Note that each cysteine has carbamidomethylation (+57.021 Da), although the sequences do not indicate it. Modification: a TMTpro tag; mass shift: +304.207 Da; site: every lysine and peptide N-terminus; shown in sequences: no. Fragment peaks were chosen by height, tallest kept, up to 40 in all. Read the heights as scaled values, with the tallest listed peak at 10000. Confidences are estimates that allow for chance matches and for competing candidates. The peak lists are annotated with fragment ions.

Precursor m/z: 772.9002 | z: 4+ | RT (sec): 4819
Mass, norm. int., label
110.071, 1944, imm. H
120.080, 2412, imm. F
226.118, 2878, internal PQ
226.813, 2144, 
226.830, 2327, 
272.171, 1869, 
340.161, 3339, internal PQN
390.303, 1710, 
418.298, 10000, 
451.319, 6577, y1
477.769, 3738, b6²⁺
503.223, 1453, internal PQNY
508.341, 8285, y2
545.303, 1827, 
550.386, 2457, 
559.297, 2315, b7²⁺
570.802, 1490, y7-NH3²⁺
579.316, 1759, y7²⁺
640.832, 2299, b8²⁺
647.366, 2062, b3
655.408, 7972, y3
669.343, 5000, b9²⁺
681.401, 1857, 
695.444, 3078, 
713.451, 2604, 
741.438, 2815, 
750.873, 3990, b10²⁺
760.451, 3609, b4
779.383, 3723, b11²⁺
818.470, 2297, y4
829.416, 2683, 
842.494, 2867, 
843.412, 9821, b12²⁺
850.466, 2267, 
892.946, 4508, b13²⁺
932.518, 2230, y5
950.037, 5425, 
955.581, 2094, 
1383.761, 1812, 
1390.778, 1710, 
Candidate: ENVIHGYYGYGQVFPQNYFGK [0.99]
Elemental formula: C134[13C]14H208N30[15N]4O38 | Calculated monoisotopic mass: 3087.5740 Da | Mass error: -0.7 ppm | Intensity explained: 62% | Cleavages seen: 16 of 20 | Protein match: ABC-type lipoprotein transporter, permease protein (lolC2, Q6MIJ1) | Residues: 49-69 | Observed mass: 3087.572 Da | Residues the ladder does not order: E1-V3, H5-G6, P15-Q16

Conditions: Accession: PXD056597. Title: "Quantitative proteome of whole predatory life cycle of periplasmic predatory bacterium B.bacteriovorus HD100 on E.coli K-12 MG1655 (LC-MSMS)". The sample was obtained from Bdellovibrio bacteriovorus HD100. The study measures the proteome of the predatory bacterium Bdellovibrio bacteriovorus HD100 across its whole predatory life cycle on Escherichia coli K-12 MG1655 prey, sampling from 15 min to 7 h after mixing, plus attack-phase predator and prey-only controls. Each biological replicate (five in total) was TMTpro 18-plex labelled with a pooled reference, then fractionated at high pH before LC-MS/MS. The sample: strain: HD100 and K-12 MG1655; material: cell pellet; genotype: wild type; medium: Ca/HEPES buffer. Enzymatic digestion was performed using trypsin. Measured on Orbitrap Fusion Lumos.